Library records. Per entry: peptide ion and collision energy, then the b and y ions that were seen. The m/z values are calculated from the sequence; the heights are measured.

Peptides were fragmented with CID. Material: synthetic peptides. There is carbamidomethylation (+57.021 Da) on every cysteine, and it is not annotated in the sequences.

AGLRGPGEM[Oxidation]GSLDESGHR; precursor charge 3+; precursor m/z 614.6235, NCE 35
228.140 2 b5^2+
293.141 2 y5^2+
312.178 5 y2
350.654 10 y6^2+
369.199 24 y3
398.251 12 b4
407.196 10 y7^2+
443.216 19 b9^2+
450.712 7 y8^2+
455.272 10 b5
456.231 38 y4
471.727 24 b10^2+
479.223 14 y9^2+
515.243 33 b11^2+
552.325 19 b6
571.785 26 b12^2+
585.274 45 y5
609.347 12 b7
629.298 17 b13^2+
693.820 19 b14^2+
700.301 100 y6
722.810 5 y14^2+
737.336 12 b15^2+
738.389 38 b8
765.846 5 b16^2+
800.860 10 y15^2+
813.385 48 y7
834.376 21 b17^2+
857.402 10 y16^2+
885.425 12 b9
900.417 12 y8
942.446 7 b10
957.438 31 y9
1029.478 12 b11
1142.562 5 b12
1257.589 5 b13

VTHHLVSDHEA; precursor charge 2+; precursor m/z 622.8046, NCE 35
201.123 2 b2
338.182 8 b3
356.156 9 y3
385.688 6 y7^2+
445.230 1 b8^2+
454.217 6 y8^2+
471.183 4 y4
475.241 9 b4
513.759 35 b9^2+
522.747 49 y9^2+
558.215 25 y5
573.270 15 y10^2+
578.281 100 b10^2+
588.325 16 b5
657.284 18 y6
687.394 21 b6
770.368 23 y7
774.426 3 b7
889.453 18 b8
907.427 31 y8
1026.512 6 b9
1044.486 4 y9

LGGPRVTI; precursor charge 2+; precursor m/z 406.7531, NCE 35
132.102 26 y1
171.113 33 b2
228.134 13 b3
233.150 29 y2
290.682 1 b6^2+
293.190 2 y5^2+
321.700 57 y6^2+
325.187 3 b4
332.218 43 y3
341.206 48 b7^2+
350.211 8 y7^2+
481.288 9 b5
488.319 2 y4
580.357 42 b6
585.372 25 y5
642.393 68 y6
681.404 100 b7
699.415 71 y7

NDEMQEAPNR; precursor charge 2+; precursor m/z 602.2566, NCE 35
175.119 3 y1
230.077 11 b2
289.162 2 y2
293.651 2 y5^2+
357.680 1 y6^2+
359.120 18 b3
386.215 100 y3
423.200 2 y7^2+
457.252 51 y4
487.722 8 y8^2+
490.160 19 b4
545.235 10 y9^2+
586.294 39 y5
618.219 10 b5
714.353 40 y6
747.261 31 b6
818.299 51 b7
845.393 28 y7
915.351 3 b8
974.436 14 y8
1029.394 6 b9

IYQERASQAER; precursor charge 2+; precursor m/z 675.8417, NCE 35
277.155 9 b2
304.162 5 y2
375.199 13 y3
381.201 2 b6^2+
405.213 8 b3
409.217 59 y7^2+
473.739 4 y8^2+
488.746 2 b8^2+
503.257 10 y4
524.265 3 b9^2+
534.256 4 b4
537.768 12 y9^2+
590.289 24 y5
619.300 7 y10^2+
661.326 54 y6
690.357 14 b5
761.394 10 b6
817.427 5 y7
848.426 10 b7
946.470 1 y8
976.485 19 b8
1047.522 21 b9
1074.529 1 y9
1176.564 100 b10

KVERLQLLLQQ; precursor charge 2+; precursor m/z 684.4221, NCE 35
275.135 7 y2
357.213 2 b3
388.219 12 y3
434.274 2 b7^2+
490.816 11 b8^2+
501.303 7 y4
513.314 4 b4
547.358 13 b9^2+
611.388 100 b10^2+
614.387 9 y5
620.375 7 y10^2+
626.398 6 b5
742.446 2 y6
754.457 19 b6
855.530 1 y7
867.541 27 b7
980.625 52 b8
1011.631 4 y8
1093.709 51 b9
1140.674 5 y9
1221.768 14 b10
1239.742 6 y10

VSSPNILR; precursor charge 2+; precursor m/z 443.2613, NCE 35
187.108 29 b2
288.203 12 y2
306.695 18 y5^2+
350.211 100 y6^2+
401.287 18 y3
612.383 71 y5
699.415 100 y6
786.447 24 y7

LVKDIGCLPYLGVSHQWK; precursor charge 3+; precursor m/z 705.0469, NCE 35
228.644 2 b4^2+
299.658 4 y4^2+
313.697 2 b6^2+
333.192 9 y2
341.255 9 b3
343.174 4 y5^2+
393.713 7 b7^2+
421.219 11 y7^2+
450.255 4 b8^2+
456.282 11 b4
461.251 9 y3
477.761 9 y8^2+
498.781 11 b9^2+
559.293 13 y9^2+
569.366 18 b5
580.313 16 b10^2+
598.310 24 y4
607.819 44 y10^2+
626.387 16 b6
636.855 13 b11^2+
664.362 29 y11^2+
665.365 13 b12^2+
685.342 58 y5
714.900 4 b13^2+
744.377 13 y12^2+
758.416 7 b14^2+
772.888 67 y13^2+
784.410 22 y6
786.418 24 b7
826.945 20 b15^2+
829.430 27 y14^2+
841.432 71 y7
886.943 100 y15^2+
890.974 29 b16^2+
899.502 31 b8
950.991 51 y16^2+
954.516 27 y8
984.014 31 b17^2+
996.555 2 b9
1000.525 9 y17^2+
1117.579 13 y9
1159.618 11 b10
1214.632 18 y10

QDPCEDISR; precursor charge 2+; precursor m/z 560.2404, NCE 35
175.119 3 y1
244.093 13 b2
262.151 18 y2
341.146 2 b3
375.235 9 y3
438.698 100 y7^2+
490.262 20 y4
496.211 3 y8^2+
619.305 10 y5
630.219 1 b5
745.246 2 b6
779.335 4 y6
858.330 2 b7
876.388 43 y7

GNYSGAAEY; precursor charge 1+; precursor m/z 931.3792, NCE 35
311.124 1 y2
335.135 2 b3
422.167 3 b4
453.198 3 y4
510.219 7 y5
550.226 11 b6
597.251 18 y6
621.263 33 b7
750.305 100 b8
760.315 20 y7

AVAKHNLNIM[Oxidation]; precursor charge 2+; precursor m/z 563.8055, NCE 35
166.053 15 y1
171.113 5 b2
242.150 3 b3
279.137 39 y2
367.719 5 b7^2+
370.245 3 b4
379.187 2 y6^2+
393.180 18 y3
424.741 21 b8^2+
443.234 8 y7^2+
478.753 64 y8^2+
481.283 100 b9^2+
506.264 15 y4
507.304 9 b5
528.287 10 y9^2+
620.307 10 y5
621.347 17 b6
734.431 42 b7
757.366 20 y6
848.474 41 b8
885.461 7 y7
956.498 19 y8
961.558 39 b9

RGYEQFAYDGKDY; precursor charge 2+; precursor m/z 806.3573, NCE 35
297.108 2 y2
377.193 1 b3
416.180 5 y7^2+
425.203 3 y3
482.225 20 y4
506.236 8 b4
594.259 1 b10^2+
597.251 9 y5
618.264 1 y10^2+
634.294 10 b5
658.307 5 b11^2+
715.820 100 b12^2+
728.307 1 y12^2+
760.315 11 y6
781.363 17 b6
831.352 5 y7
852.400 34 b7
978.420 4 y8
1015.463 43 b8
1106.479 2 y9
1130.490 71 b9
1187.512 25 b10
1315.607 7 b11